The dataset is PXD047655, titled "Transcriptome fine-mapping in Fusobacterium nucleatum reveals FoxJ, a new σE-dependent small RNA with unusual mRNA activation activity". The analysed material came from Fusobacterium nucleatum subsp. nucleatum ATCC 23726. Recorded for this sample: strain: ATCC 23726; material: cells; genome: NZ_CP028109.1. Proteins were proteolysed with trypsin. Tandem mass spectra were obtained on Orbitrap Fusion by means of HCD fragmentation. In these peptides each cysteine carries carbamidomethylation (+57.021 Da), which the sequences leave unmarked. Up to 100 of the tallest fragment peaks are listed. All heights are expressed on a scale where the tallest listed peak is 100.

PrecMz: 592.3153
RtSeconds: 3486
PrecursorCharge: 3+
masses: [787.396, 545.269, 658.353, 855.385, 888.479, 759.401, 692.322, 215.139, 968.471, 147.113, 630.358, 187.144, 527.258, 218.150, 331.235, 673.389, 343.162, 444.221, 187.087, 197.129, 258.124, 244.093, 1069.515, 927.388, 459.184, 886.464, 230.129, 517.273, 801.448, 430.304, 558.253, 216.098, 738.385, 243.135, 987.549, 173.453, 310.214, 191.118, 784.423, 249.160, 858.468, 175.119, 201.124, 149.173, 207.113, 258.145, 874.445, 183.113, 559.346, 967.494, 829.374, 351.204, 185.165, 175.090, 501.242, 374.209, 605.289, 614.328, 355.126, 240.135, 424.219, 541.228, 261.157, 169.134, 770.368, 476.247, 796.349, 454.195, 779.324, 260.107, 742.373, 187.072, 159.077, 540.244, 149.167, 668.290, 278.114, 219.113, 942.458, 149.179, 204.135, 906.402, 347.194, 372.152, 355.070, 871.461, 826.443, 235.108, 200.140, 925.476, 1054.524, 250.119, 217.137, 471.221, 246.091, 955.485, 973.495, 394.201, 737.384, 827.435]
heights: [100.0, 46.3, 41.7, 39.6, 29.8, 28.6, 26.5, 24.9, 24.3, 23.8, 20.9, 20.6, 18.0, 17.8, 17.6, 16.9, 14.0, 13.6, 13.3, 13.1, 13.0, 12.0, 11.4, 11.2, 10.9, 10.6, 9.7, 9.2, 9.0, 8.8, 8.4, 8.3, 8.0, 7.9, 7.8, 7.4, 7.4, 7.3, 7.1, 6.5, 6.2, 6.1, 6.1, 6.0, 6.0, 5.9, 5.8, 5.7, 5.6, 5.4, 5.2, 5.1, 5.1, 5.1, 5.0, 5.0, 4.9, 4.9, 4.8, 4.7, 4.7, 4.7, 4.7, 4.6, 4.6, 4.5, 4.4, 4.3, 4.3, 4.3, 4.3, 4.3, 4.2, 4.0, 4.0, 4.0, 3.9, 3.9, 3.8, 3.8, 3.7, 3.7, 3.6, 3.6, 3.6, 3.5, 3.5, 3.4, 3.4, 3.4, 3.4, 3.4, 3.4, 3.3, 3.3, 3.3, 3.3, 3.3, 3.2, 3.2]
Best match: RTGETLEVSQNEVIAK at M+1
Confidence: 90%
Mods: none | Formula: C74H128N22O28 | Calculated mass: 1772.9268 Da
Fragment assignments:
787.396: b7
545.269: b5
658.353: b6
888.479: y8
759.401: a7
215.139: int TL
147.113: y1
630.358: a6
187.144: int TL-CO
527.258: b5-H2O
218.150: y2
331.235: y3
673.389: y6
343.162: int NEV
444.221: b4
197.129: int TL-H2O
244.093: int NE
459.184: int SQNE
886.464: b8
517.273: a5
801.448: y7
430.304: y4
216.098: int SQ
243.135: int LE
987.549: y9
784.423: y7-NH3
858.468: a8
201.124: y2-NH3
559.346: y5
770.368: b7-NH3
187.072: int GE
159.077: int TG
372.152: int QNE
871.461: y8-NH3
200.140: y2-H2O
471.221: int QNEV
955.485: b9-H2O
973.495: b9
394.201: b7^2